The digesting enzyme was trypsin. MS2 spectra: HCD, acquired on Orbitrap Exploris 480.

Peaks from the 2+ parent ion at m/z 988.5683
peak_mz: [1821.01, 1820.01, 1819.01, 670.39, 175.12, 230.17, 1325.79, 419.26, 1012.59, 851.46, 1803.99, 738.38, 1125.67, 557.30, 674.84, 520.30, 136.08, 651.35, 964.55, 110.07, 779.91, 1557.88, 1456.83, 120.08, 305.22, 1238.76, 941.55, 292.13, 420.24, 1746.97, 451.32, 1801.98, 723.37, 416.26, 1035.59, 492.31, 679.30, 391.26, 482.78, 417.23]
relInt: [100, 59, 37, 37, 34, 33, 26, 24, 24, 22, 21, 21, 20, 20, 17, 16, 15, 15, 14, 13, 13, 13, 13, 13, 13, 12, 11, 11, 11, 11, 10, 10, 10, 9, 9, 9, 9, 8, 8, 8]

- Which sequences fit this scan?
  [TMTpro]-NTMSLLAANNLLAGLR - very high, 99%

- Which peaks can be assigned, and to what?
  175.12 → y1
305.22 → intact tag
391.26 → a1
416.26 → y4
419.26 → b1
492.31 → a2
520.30 → b2
651.35 → b3
738.38 → b4
851.46 → b5
941.55 → y9
964.55 → b6
1012.59 → y10
1035.59 → b7
1125.67 → y11
1238.76 → y12
1325.79 → y13
1456.83 → y14
1557.88 → y15

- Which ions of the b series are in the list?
  b1, b2, b3, b4, b5, b6 and b7.

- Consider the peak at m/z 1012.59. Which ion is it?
  m/z 1012.59 = y10; the last 10 residues (AANNLLAGLR), charge 1+.

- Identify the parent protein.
  Glyoxylate reductase/hydroxypyruvate reductase (GRHPR, Q9UBQ7), residues 303 to 318.

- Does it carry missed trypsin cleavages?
  The peptide contains none.